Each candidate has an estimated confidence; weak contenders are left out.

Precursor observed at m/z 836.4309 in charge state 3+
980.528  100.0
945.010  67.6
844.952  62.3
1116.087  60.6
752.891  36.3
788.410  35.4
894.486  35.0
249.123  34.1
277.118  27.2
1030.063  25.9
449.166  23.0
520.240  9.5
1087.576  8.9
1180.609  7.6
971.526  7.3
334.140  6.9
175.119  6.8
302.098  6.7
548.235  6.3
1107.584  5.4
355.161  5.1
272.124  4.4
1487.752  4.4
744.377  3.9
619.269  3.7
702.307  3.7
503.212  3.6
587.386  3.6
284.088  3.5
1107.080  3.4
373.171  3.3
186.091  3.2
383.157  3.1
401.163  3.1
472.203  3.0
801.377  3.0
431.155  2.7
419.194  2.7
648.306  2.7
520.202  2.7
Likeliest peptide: FEGDVATVLAPGGEREYEVITVR
Reliability: almost certain, 99%
Not ruled out: none close
Molecular formula: C111H175N29O37
Mass error: +0.2 ppm
Bonds covered: 12 of 22
Protein: Transcription elongation factor GreA (greA1, Q0K8Y1)
Position in protein: 134-156
Protein's organism: Cupriavidus necator
Measured neutral mass: 2506.271 Da
Peak identities: y18^2+ at 980.528 | y17^2+ at 945.010 | y15^2+ at 844.952 | y21^2+ at 1116.087 | y13^2+ at 752.891 | y14^2+ at 788.410 | y16^2+ at 894.486 | a2 at 249.123 | b2 at 277.118 | y19^2+ at 1030.063 | b4 at 449.166 | a5 at 520.240 | y20^2+ at 1087.576 | y22^2+ at 1180.609 | y18-H2O^2+ at 971.526 | b3 at 334.140 | y1 at 175.119 | internal EGD at 302.098 | b5 at 548.235 | y21-H2O^2+ M+1 at 1107.584 | internal GDV at 272.124 | y13-NH3 at 1487.752 | y13-NH3^2+ at 744.377 | b6 at 619.269 | b7-H2O at 702.307 | y5 at 587.386 | internal EGD-H2O at 284.088 | y21-H2O^2+ at 1107.080 | b8-H2O at 801.377 | b4-H2O at 431.155

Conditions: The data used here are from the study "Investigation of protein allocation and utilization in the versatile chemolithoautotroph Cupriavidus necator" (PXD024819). The sample was taken from Cupriavidus necator H16. Conditions of this sample: strain: H16 (DSM 428); genome: GCA_000009285.2; material: whole cells; setting: chemostat steady state; medium: minimal medium, ammonium limitation (fructose carbon source); dilution rate: 0.20 per hour. Proteolytic enzyme: trypsin. Note that the data were acquired on Q Exactive HF with HCD fragmentation.